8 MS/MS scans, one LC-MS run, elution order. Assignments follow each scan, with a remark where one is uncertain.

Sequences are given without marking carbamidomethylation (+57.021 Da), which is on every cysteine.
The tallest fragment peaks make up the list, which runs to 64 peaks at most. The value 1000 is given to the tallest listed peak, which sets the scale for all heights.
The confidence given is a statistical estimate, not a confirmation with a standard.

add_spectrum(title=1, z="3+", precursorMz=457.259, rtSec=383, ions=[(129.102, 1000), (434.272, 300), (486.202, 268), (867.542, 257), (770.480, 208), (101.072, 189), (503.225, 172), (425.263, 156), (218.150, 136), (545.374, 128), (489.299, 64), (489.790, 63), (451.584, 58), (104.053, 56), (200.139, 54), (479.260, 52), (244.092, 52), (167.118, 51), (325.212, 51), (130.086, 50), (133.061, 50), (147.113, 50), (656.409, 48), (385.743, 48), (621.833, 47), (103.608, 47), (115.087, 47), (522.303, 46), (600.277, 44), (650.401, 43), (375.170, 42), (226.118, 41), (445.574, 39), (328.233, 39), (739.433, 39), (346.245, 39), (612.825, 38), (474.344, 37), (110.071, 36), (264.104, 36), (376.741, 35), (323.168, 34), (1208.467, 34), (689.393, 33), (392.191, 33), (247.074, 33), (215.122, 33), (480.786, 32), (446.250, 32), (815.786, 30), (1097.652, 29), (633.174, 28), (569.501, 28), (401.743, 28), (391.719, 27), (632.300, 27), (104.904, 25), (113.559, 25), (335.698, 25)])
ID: KMDQPPQAKKAK
Chance of being right: 0.99
Also possible: none
Molecular formula: C59H104N18O17S
Fragment annotation:
129.10  y1-18
434.27  y8^2+
486.20  b4-17
867.54  y8
770.48  y7
101.07  immonium Q
503.23  b4
218.15  y2
545.37  y5
489.79  y9-17^2+
451.58  p-17^3+
104.05  immonium M
200.14  y2-18
244.09  int(DQ)
130.09  y1-17
147.11  y1
656.41  y6-17
385.74  y7^2+
522.30  int(PPQAK)
600.28  b5
650.40  int(PPQAKK)
375.17  b3
226.12  int(QP)
328.23  y3-18
346.25  y3
612.83  y11-17^2+
474.34  y4
323.17  int(QPP)
247.07  int(MD)

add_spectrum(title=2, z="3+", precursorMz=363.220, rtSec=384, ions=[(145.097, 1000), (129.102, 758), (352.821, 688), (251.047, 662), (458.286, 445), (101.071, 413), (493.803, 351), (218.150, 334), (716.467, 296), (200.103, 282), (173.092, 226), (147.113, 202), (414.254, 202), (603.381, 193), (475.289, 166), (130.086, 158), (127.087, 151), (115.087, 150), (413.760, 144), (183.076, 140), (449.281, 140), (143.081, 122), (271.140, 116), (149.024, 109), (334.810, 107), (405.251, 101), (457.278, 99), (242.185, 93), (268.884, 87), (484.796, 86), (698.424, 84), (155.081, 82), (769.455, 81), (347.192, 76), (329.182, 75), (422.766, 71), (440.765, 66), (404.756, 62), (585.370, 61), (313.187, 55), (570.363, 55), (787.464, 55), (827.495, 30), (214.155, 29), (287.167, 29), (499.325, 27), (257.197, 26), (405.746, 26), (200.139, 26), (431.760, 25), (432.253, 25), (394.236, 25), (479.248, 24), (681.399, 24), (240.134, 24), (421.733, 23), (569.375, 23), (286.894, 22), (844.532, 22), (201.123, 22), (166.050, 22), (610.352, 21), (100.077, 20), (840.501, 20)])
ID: TAAQLKKEAK
Chance of being right: 0.99
Also possible: none
Molecular formula: C47H86N14O15
Fragment annotation:
145.10  a2
129.10  y1-18
458.29  y8^2+
101.07  immonium Q
493.80  y9^2+
218.15  y2
716.47  y6
200.10  int(AQ)
173.09  b2
147.11  y1
414.25  y7-17^2+
603.38  y5
475.29  y4
130.09  y1-17
115.09  int(AA-28)
413.76  y7-18^2+
449.28  y8-18^2+
143.08  int(AA)
271.14  int(AAQ)
457.28  y4-18
242.19  int(LK)
484.80  y9-18^2+
155.08  b2-18
347.19  y3
329.18  y3-18
422.77  y7^2+
585.37  y5-18
313.19  int(AQL)
827.50  y7-17
499.33  int(LKKE)
257.20  int(KK)
200.14  y2-18
844.53  y7
201.12  y2-17

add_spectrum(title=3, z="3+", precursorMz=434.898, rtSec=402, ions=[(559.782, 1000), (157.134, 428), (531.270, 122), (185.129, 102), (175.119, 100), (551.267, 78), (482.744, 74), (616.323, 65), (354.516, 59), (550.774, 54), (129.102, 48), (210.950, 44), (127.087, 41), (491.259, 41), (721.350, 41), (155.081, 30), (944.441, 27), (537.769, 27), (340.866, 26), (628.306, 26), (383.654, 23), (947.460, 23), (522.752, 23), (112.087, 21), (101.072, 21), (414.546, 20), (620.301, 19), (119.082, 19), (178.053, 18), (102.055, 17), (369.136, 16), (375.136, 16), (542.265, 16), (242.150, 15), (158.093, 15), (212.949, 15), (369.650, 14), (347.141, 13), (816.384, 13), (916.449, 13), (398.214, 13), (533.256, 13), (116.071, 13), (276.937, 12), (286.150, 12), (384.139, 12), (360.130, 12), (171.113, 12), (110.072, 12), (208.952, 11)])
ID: ALGPSRTESTQR
Chance of being right: 0.99
Also possible: none
Molecular formula: C52H91N19O20
Fragment annotation:
559.78  y10^2+
157.13  a2
531.27  y9^2+
185.13  b2
175.12  y1
551.27  y10-17^2+
482.74  y8^2+
616.32  y11^2+
354.52  y9^3+
550.77  y10-18^2+
127.09  int(GP-28)
491.26  y4
721.35  y6
155.08  int(GP)
947.46  y8-17
522.75  y9-17^2+
112.09  immonium R-17
101.07  immonium Q
620.30  y5
102.06  immonium E
242.15  b3
158.09  y1-17
398.21  int(GPSR)
286.15  y2-17
171.11  int(LG)

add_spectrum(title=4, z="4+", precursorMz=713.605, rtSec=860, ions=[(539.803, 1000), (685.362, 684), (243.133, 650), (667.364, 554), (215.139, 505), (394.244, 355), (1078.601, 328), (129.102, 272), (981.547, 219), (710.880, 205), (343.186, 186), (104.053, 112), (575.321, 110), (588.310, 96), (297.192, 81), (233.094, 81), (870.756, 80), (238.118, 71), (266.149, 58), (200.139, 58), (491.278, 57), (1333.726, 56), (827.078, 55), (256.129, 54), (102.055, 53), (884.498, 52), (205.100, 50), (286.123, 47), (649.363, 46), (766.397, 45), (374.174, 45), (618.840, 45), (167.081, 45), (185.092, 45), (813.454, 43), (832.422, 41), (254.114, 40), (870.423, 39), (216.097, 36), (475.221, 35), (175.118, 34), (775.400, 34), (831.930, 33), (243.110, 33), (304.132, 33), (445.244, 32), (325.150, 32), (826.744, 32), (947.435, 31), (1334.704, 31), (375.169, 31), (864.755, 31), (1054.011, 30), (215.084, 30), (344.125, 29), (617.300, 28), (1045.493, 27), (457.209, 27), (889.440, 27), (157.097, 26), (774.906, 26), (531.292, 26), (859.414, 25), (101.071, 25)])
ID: LEMTAAKNTNNN[Deamidated]QSPSAPPAKPPSTQR
Chance of being right: 0.35
Also possible: LEMTAAKNTNNNQ[Deamidated]SPSAPPAKPPSTQR, probability 0.30; LEMTAAKNTNN[Deamidated]NQSPSAPPAKPPSTQR, probability 0.25
Fragment annotation, assuming the first:
539.80  y10^2+
685.36  y6
243.13  b2
667.36  y13^2+
215.14  a2
394.24  int(PPAK)
1078.60  y10
981.55  y9
710.88  y14^2+
343.19  y6^2+
104.05  immonium M
575.32  y11^2+
588.31  y5
297.19  int(PAK)
233.09  int(MT)
870.76  y25^3+ isotope
238.12  int(PSA-18)
266.15  int(APP)
200.14  int(AK)
491.28  y9^2+
1333.73  y13
827.08  y24^3+ isotope
256.13  int(PSA)
102.06  immonium E
884.50  y8
205.10  int(MT-28)
286.12  int(MTA-18)
766.40  y15-17^2+
374.17  b3
618.84  y12^2+
167.08  int(SP-18)
185.09  int(SP)
813.45  y7
832.42  y16^2+
870.42  y25^3+
216.10  int(NT)
475.22  b4
175.12  y1
304.13  int(MTA)
445.24  y13^3+
826.74  y24^3+
375.17  int(MTAA)
1054.01  y20^2+
215.08  int(MT-18)
617.30  b6
1045.49  y20-17^2+
457.21  b4-18
889.44  y17^2+
157.10  int(SP-28)
774.91  y15^2+
531.29  y10-17^2+
101.07  immonium Q

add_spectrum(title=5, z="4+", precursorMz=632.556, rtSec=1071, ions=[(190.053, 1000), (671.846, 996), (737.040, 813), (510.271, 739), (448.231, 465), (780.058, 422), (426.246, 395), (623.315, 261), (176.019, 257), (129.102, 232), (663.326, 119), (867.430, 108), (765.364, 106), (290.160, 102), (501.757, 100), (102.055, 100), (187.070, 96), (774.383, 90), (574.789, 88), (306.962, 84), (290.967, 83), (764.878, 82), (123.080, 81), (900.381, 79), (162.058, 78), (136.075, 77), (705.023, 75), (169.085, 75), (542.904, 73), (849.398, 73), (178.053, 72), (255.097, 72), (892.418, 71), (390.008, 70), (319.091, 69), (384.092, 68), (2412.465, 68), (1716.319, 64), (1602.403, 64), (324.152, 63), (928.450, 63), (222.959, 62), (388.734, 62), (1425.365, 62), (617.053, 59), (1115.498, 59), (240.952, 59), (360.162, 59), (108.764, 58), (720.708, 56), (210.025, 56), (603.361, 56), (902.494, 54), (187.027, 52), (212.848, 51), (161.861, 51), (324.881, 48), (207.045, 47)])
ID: [Acetyl]-M[Oxidation]EPAERAGVGEPPEPGGRPEPGPR
Chance of being right: 0.90
Also possible: none
Molecular formula: C106H167N33O37S
Fragment annotation:
190.05  b1
671.85  y13^2+
737.04  y22^3+
510.27  y10^2+
448.23  y13^3+
780.06  y23^3+
426.25  y4
623.32  y12^2+
663.33  y13-17^2+
501.76  y10-17^2+
102.06  immonium E
187.07  int(GE)
574.79  y11^2+
764.88  y15^2+
900.38  b8
162.06  a1
255.10  b2-64
319.09  b2
324.15  int(EPP)

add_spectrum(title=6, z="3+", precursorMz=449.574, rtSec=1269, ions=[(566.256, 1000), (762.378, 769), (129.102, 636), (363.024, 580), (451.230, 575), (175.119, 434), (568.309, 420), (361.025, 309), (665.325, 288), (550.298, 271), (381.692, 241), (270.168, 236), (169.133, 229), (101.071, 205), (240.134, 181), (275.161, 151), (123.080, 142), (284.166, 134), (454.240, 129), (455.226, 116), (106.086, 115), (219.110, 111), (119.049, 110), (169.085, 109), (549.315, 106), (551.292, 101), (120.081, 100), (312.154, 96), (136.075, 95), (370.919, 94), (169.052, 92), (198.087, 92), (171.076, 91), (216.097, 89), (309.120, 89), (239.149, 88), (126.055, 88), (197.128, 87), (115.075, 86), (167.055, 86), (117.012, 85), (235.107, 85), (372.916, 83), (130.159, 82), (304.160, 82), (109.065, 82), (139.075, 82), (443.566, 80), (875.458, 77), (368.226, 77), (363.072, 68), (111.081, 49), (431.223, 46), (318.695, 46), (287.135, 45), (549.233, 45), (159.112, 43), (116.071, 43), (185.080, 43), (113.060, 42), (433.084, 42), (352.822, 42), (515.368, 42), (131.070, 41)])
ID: QSQKLPVDFER
Chance of being right: 0.99
Also possible: none
Molecular formula: C59H95N17O19
Fragment annotation:
566.26  y4
762.38  y6
451.23  y3
175.12  y1
568.31  b5-17
665.33  y5
381.69  y6^2+
169.13  int(PV-28)
101.07  a1
284.17  b5-18^2+
454.24  b4-18
455.23  b4-17
120.08  immonium F
312.15  int(PVD)
198.09  b2-18
216.10  b2
197.13  int(PV)
304.16  y2
443.57  p-18^3+
875.46  y7
287.14  y2-17
549.23  y4-17

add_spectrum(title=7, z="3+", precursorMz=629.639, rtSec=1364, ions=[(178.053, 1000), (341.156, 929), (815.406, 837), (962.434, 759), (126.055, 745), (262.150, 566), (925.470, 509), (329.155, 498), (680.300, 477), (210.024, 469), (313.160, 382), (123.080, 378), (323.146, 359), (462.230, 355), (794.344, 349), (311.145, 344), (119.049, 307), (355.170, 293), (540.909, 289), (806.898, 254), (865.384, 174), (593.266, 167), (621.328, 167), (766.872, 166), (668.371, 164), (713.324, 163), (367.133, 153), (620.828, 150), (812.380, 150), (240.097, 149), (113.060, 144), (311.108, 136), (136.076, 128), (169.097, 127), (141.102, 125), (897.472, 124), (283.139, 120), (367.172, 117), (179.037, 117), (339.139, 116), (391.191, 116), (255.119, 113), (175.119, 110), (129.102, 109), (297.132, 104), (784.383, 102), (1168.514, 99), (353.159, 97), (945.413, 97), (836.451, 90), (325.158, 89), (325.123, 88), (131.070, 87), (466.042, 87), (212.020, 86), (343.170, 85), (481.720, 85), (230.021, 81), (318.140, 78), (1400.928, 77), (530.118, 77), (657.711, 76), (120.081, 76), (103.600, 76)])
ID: [Acetyl]-TNPSDRVLPANSMAESR
Chance of being right: 0.99
Also possible: none
Molecular formula: C76H127N25O29S
Fragment annotation:
815.41  y15^2+
962.43  y9
262.15  y2
925.47  b8
680.30  y6
462.23  y4
794.34  y7
806.90  y15-17^2+
865.38  y8
593.27  y5
766.87  y14^2+
668.37  int(PSDRVL)
713.32  b6
812.38  b7
240.10  b2-18
897.47  a8
283.14  int(PAN)
391.19  y3
175.12  y1
945.41  y9-17
481.72  y9^2+

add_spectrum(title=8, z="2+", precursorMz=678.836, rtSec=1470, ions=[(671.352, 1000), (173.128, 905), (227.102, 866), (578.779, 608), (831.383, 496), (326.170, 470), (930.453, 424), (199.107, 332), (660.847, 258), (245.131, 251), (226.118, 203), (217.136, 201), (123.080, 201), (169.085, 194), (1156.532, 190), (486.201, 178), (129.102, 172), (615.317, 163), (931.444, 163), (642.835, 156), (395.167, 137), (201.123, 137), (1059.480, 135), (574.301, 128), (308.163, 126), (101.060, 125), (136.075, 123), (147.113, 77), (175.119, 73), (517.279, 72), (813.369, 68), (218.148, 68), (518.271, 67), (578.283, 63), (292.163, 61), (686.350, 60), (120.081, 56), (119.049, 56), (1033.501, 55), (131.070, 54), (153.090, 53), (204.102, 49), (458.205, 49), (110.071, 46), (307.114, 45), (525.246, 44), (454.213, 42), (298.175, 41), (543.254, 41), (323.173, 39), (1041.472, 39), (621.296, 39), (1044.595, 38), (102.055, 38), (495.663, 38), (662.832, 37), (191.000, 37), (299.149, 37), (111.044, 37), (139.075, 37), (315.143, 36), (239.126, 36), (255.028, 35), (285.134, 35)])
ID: SLPQ[Deamidated]VCPGPAMAK
Chance of being right: 0.99
Also possible: none
Molecular formula: C58H97N15O18S2
Fragment annotation:
671.35  y7
173.13  a2
227.10  int(PQ[Deamidated])
578.78  y11^2+
831.38  y8
326.17  int(PQ[Deamidated]V)
930.45  y9
199.11  int(PQ[Deamidated]-28)
226.12  int(GPA)
486.20  int(PQ[Deamidated]VC)
129.10  y1-18
201.12  b2
574.30  y6
147.11  y1
517.28  y5
218.15  y2
525.25  int(PGPAMA)
454.21  int(PGPAM)
298.18  b3
323.17  int(PGPA)

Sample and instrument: Taxonomy: Homo sapiens. Sample conditions: material: ejaculated spermatozoa. Proteolytic enzyme: trypsin. Peptides were fragmented with HCD.